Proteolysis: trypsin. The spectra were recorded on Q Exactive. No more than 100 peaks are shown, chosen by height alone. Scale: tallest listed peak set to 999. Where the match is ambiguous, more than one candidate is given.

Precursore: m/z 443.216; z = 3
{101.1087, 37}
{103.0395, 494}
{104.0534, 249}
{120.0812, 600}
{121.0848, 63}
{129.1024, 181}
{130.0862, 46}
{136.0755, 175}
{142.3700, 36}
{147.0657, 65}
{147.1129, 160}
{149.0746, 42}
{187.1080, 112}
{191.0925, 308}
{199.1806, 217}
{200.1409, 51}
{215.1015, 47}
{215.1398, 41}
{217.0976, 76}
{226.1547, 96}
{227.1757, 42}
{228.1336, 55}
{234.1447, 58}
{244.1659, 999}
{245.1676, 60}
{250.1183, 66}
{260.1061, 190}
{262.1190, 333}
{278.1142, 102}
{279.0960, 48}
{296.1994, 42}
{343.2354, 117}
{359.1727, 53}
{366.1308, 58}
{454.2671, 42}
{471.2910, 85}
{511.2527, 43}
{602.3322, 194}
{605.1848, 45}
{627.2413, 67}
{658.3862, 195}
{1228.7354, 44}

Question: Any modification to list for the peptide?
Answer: No, there is none to report.

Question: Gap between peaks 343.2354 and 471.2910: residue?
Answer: Between the peaks lies a gap of 128.0556, matching glutamine (Q), for which the residue mass is 128.0586.

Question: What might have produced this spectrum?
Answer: FNYDSVMQVPK, 99%

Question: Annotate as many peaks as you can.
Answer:
y_1 147.1129
y_2 244.1659
y_3 343.2354
y_4 471.2910
y_5 602.3322
b_2 262.1190
b_5 627.2413
y_1-18 129.1024
y_1-17 130.0862
y_2-18 226.1547
y_4-17 454.2671
SV internal 187.1080
QV-28 internal 200.1409
QV internal 228.1336
NY-28 internal 250.1183
MQ internal 260.1061
NY internal 278.1142
YD internal 279.0960
VMQ internal 359.1727
YDS internal 366.1308
imm K 101.1087
imm M 104.0534
imm F 120.0812
imm Y 136.0755
imm F 13C 121.0848
y_2 13C 245.1676

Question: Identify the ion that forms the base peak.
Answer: At m/z 244.1659: y_2, corresponding to the last 2 residues (PK), charge 1+.

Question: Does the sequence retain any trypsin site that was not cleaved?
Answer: None.

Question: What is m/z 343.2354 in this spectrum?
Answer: The m/z 343.2354 peak is y_3, meaning the last 3 residues (VPK), charge 1+.